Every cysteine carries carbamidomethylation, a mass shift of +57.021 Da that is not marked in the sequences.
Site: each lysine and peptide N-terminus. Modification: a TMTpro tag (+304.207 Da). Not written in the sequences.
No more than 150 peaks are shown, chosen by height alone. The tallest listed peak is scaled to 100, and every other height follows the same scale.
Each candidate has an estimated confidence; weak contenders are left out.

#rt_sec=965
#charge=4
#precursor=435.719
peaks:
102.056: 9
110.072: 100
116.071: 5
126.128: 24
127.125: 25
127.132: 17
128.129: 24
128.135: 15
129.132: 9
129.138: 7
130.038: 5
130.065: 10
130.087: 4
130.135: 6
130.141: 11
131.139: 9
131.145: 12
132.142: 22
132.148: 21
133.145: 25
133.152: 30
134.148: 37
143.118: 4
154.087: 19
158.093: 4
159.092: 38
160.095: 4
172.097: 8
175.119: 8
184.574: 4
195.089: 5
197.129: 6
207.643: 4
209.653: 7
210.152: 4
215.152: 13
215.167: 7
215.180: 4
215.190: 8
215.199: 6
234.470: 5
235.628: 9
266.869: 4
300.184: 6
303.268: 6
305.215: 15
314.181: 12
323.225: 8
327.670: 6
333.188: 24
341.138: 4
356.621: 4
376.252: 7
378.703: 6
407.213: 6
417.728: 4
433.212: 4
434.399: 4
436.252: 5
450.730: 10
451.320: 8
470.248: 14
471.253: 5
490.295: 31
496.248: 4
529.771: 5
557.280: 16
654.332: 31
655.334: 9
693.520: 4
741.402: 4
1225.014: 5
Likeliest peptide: ANHEGSWPSHGTR
Match probability: 99%
Runners-up: none
Molecular formula: C68[13C]7H111N23[15N]2O23
Cleavages seen: 11 of 12
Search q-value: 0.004
Source protein: AT-rich interactive domain-containing protein 1A (ARID1A, O14497)
Neutral mass: 1738.847 Da
Residues the ladder does not order: G11-T12
Peak assignments:
- immonium E, 102.06
- immonium H, 110.07
- tag reporter, 126.13
- tag reporter, 127.13
- tag reporter, 127.13
- tag reporter, 128.13
- tag reporter, 128.14
- tag reporter, 129.13
- tag reporter, 129.14
- tag reporter, 130.14
- tag reporter, 130.14
- tag reporter, 131.14
- tag reporter, 131.15
- tag reporter, 132.14
- tag reporter, 132.15
- tag reporter, 133.15
- tag reporter, 133.15
- tag reporter, 134.15
- y1-NH3, 158.09
- immonium W, 159.09
- immonium W iso1, 160.10
- y1, 175.12
- int(HG), 195.09
- y4++, 235.63
- tag ion, 305.22
- b3++, 314.18
- y6++, 327.67
- y3, 333.19
- b1, 376.25
- b4++, 378.70
- b5++, 407.21
- b6++, 450.73
- y4, 470.25
- y4 iso1, 471.25
- b2, 490.30
- y5, 557.28
- y6, 654.33
- y6 iso1, 655.33

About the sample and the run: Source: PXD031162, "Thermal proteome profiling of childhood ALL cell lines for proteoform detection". Organism: Homo sapiens. Recorded for this sample: material: cells; health: childhood B cell precursor acute lymphoblastic leukemia; extract: soluble protein after heat treatment; fraction: 55. The digestion used trypsin. Recorded with HCD fragmentation (instrument: Q Exactive HF).